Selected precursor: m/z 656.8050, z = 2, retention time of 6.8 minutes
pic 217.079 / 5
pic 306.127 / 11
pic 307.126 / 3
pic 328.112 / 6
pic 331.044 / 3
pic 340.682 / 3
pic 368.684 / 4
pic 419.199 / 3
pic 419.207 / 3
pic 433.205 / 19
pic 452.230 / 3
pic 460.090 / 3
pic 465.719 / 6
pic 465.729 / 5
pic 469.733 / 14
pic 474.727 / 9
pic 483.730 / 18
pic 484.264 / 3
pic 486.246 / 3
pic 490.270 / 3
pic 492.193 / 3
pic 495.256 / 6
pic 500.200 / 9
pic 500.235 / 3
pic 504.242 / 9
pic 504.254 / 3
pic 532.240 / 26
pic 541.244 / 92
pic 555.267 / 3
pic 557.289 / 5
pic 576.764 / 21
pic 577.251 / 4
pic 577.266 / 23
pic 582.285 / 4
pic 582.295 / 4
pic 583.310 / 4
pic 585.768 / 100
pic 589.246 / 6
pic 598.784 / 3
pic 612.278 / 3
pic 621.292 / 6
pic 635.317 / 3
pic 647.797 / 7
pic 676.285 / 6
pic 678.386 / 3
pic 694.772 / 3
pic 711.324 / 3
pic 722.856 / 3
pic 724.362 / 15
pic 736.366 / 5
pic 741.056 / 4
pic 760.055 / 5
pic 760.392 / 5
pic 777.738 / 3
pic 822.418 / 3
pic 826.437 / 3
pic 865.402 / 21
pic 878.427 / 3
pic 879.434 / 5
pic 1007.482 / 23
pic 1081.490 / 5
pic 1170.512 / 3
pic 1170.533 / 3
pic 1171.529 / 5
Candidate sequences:
* AAPGPKDSPGETDA (0.99)
Modifications: none
Bond coverage: 8 of 13
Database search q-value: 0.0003
Taxon: Mus musculus
Neutral mass: 1311.595 Da
Peak identities: y3 at 306.127, y5 at 492.193, int. PGPKD at 495.256, int. PGETD at 500.200, b11 2+ at 504.242, y12-H2O 2+ at 576.764, y12-NH3 2+ at 577.251, y12-H2O 2+ isotope at 577.266, int. PGPKDS at 582.285, y12 2+ at 585.768, y6 at 589.246, b13 2+ at 612.278, y13 2+ at 621.292, p-H2O 2+ at 647.797, y7 at 676.285, b8 at 724.362, b10 at 878.427, b11 at 1007.482, y12 at 1170.533

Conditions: Source organism: Mus musculus. Experimental condition: material: kidney; extract: endogenous peptide extract. The peptides were analyzed without enzymatic digestion. Instrument for these spectra: timsTOF HT.